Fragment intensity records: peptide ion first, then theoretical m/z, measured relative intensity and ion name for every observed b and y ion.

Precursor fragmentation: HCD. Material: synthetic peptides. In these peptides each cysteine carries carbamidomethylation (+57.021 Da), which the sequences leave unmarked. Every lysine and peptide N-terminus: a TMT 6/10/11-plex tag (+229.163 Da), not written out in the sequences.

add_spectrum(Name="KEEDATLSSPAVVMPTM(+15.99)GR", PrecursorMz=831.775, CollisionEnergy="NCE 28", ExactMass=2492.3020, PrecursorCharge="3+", mz_values=[175.119, 423.260, 480.774, 516.292, 537.775, 566.816, 577.276, 623.358, 666.874, 708.317, 710.390, 758.917, 794.435, 807.385, 843.969, 893.504, 906.454, 959.024, 977.491, 1074.543, 1132.625, 1161.575, 1248.608, 1332.741, 1419.773], intensity_values=[5.9, 5.9, 64.7, 11.8, 23.5, 47.1, 35.3, 70.6, 82.4, 29.4, 100.0, 5.9, 64.7, 47.1, 58.8, 35.3, 17.7, 11.8, 11.8, 52.9, 5.9, 11.8, 17.7, 5.9, 11.8], ion=["y1", "b3^2", "b4^2", "b5^2", "y10^2", "b6^2", "y5", "b7^2", "b8^2", "y6", "b9^2", "b10^2", "b11^2", "y7", "b12^2", "b13^2", "y8", "b14^2", "y9", "y10", "b6", "y11", "y12", "b8", "b9"])

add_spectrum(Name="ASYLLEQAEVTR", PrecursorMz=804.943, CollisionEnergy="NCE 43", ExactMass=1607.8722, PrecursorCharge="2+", mz_values=[175.119, 276.167, 301.207, 375.235, 388.239, 504.278, 551.303, 575.315, 664.387, 703.373, 777.471, 832.416, 906.513, 945.500, 1034.572, 1058.584, 1105.609, 1221.647, 1234.652, 1308.679], intensity_values=[65.0, 13.0, 47.0, 31.0, 51.0, 7.0, 73.0, 14.0, 100.0, 29.0, 55.0, 13.0, 42.0, 16.0, 11.0, 8.0, 5.0, 9.0, 9.0, 15.0], ion=["y1", "y2", "b1", "y3", "b2", "y4", "b3", "y5", "b4", "y6", "b5", "y7", "b6", "y8", "b7", "y9", "b8", "y10", "b9", "y11"])

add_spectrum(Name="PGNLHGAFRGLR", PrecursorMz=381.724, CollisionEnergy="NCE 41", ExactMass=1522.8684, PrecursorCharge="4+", mz_values=[175.119, 288.203, 305.175, 324.701, 327.223, 345.224, 360.219, 374.719, 384.244, 388.730, 403.230, 457.259, 498.287, 599.334, 611.371, 776.453], intensity_values=[46.9, 6.1, 8.2, 4.1, 4.1, 30.6, 6.1, 2.0, 67.3, 63.3, 4.1, 16.3, 100.0, 4.1, 12.2, 4.1], ion=["y1", "y2", "y8^3", "y5^2", "b1", "y3", "y6^2", "b5^2", "b2", "y7^2", "b6^2", "y8^2", "b3", "y11^2", "b4", "y7"])

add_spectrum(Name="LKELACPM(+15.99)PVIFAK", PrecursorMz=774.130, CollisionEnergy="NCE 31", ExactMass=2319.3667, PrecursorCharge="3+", mz_values=[343.254, 354.236, 376.276, 415.281, 447.313, 452.297, 471.823, 507.342, 525.815, 574.341, 587.357, 594.381, 635.883, 654.356, 700.512, 707.465, 709.401, 757.927, 806.534, 807.462, 829.555, 864.004, 903.586, 937.538, 942.639, 989.567, 1013.676, 1050.622, 1147.675, 1173.707, 1307.705, 1417.795], intensity_values=[2.0, 1.0, 16.0, 9.0, 24.0, 14.0, 9.0, 16.0, 2.0, 24.0, 75.0, 61.0, 14.0, 5.0, 2.0, 61.0, 100.0, 2.0, 10.0, 34.0, 4.0, 14.0, 99.0, 3.0, 7.0, 1.0, 19.0, 15.0, 12.0, 39.0, 1.0, 10.0], ion=["b1", "y4^2", "y1", "b3^2", "y2", "y6^2", "b4^2", "b5^2", "y7^2", "y8^2", "b6^2", "y3", "b7^2", "y9^2", "b2", "y4", "b8^2", "b9^2", "y5", "b10^2", "b3", "b11^2", "y6", "b12^2", "b4", "y13^2", "b5", "y7", "y8", "b6", "y9", "b8"])

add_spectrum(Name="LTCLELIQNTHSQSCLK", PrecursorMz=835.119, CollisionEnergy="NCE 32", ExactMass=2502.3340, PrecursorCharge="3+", mz_values=[343.254, 376.276, 444.302, 489.360, 544.790, 595.313, 604.333, 649.390, 652.335, 716.364, 717.417, 736.422, 772.906, 776.921, 820.437, 846.459, 864.481, 884.467, 950.512, 951.513, 959.543, 1064.540, 1072.627, 1088.572, 1189.620, 1200.686, 1303.663, 1314.729, 1415.777, 1431.721, 1544.805], intensity_values=[18.0, 40.0, 10.0, 14.0, 12.0, 2.0, 25.0, 19.0, 2.0, 2.0, 23.0, 41.0, 1.0, 3.0, 6.0, 100.0, 25.0, 2.0, 2.0, 58.0, 74.0, 1.0, 35.0, 17.0, 6.0, 13.0, 6.0, 7.0, 6.0, 3.0, 1.0], ion=["b1", "y1", "b2", "y2", "y7^2", "y8^2", "b3", "y3", "y9^2", "y10^2", "b4", "y4", "y11^2", "b11^2", "b12^2", "b5", "y5", "b13^2", "y14^2", "y6", "b6", "b16^2", "b7", "y7", "y8", "b8", "y9", "b9", "b10", "y10", "y11"])

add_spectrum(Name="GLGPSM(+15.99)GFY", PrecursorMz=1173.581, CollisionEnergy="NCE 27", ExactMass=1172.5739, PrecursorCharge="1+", mz_values=[287.192, 400.276, 457.297, 533.206, 554.350, 620.238, 641.382, 717.291, 774.313, 788.417, 845.439, 887.397, 992.507], intensity_values=[23.0, 87.0, 84.0, 4.0, 8.0, 2.0, 65.0, 32.0, 46.0, 55.0, 31.0, 20.0, 100.0], ion=["b1", "b2", "b3", "y4", "b4", "y5", "b5", "y6", "y7", "b6", "b7", "y8", "b8"])

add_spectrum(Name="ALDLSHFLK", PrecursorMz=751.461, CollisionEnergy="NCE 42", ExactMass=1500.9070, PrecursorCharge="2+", mz_values=[301.207, 376.276, 387.247, 414.291, 433.750, 489.360, 529.318, 636.428, 642.402, 729.434, 773.487, 860.519, 866.493, 973.603, 1013.562, 1088.630, 1126.646, 1201.714], intensity_values=[42.0, 47.0, 1.0, 15.0, 3.0, 37.0, 100.0, 32.0, 27.0, 37.0, 14.0, 12.0, 20.0, 9.0, 11.0, 3.0, 3.0, 2.0], ion=["b1", "y1", "y4^2", "b2", "b6^2", "y2", "b3", "y3", "b4", "b5", "y4", "y5", "b6", "y6", "b7", "y7", "b8", "y8"])

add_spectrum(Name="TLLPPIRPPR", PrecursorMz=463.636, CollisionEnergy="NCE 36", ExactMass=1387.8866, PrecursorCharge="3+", mz_values=[175.119, 263.166, 272.172, 331.218, 368.235, 369.224, 416.761, 444.302, 473.303, 510.842, 525.326, 529.845, 557.386, 607.895, 638.410, 735.462, 832.515, 864.576, 945.599, 1058.683], intensity_values=[32.0, 2.0, 6.0, 20.0, 5.0, 29.0, 48.0, 84.0, 12.0, 9.0, 2.0, 8.0, 100.0, 6.0, 2.0, 11.0, 34.0, 2.0, 3.0, 2.0], ion=["y1", "y4^2", "y2", "b1", "y6^2", "y3", "y7^2", "b2", "y8^2", "b7^2", "y4", "y9^2", "b3", "b9^2", "y5", "y6", "y7", "b6", "y8", "y9"])

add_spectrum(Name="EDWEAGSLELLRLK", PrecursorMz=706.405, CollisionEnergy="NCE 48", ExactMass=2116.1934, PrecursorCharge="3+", mz_values=[323.234, 359.213, 376.276, 379.776, 436.318, 474.240, 489.360, 645.461, 660.319, 664.927, 729.448, 758.545, 789.362, 822.488, 860.399, 871.629, 917.420, 1000.672, 1004.452, 1113.756, 1117.536, 1246.579, 1257.809, 1328.846, 1457.889], intensity_values=[2.0, 27.0, 53.0, 2.0, 9.0, 100.0, 38.0, 3.0, 23.0, 3.0, 1.0, 2.0, 34.0, 3.0, 10.0, 4.0, 12.0, 2.0, 15.0, 2.0, 3.0, 5.0, 4.0, 6.0, 2.0], ion=["y3^2", "b1", "y1", "y4^2", "y5^2", "b2", "y2", "y3", "b3", "y10^2", "y11^2", "y4", "b4", "y12^2", "b5", "y5", "b6", "y6", "b7", "y7", "b8", "b9", "y9", "y10", "y11"])

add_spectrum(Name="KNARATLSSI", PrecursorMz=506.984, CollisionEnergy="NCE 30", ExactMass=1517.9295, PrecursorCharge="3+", mz_values=[132.102, 219.134, 650.909, 694.425], intensity_values=[50.0, 100.0, 100.0, 100.0], ion=["y1", "y2", "b8^2", "b9^2"])

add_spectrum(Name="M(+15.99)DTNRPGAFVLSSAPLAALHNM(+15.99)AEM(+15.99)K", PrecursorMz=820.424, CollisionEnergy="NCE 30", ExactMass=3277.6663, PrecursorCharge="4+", mz_values=[376.276, 432.216, 492.233, 523.311, 561.268, 617.810, 618.306, 652.354, 667.840, 723.391, 724.382, 765.742, 767.898, 793.915, 803.756, 811.414, 846.932, 852.768, 870.426, 876.447, 952.001, 984.469, 987.519, 1023.038, 1079.580, 1121.528], intensity_values=[28.6, 14.3, 14.3, 14.3, 57.1, 14.3, 14.3, 28.6, 14.3, 42.8, 28.6, 28.6, 14.3, 42.8, 42.8, 14.3, 100.0, 28.6, 14.3, 14.3, 28.6, 57.1, 42.8, 85.7, 71.4, 28.6], ion=["y1", "b5^2", "b2", "y2", "y7^2", "y8^2", "b9^2", "y3", "b10^2", "y4", "b11^2", "b20^3", "b12^2", "y12^2", "b21^3", "b13^2", "b14^2", "b22^3", "y5", "b23^3", "b16^2", "y6", "b17^2", "b18^2", "b19^2", "y7"])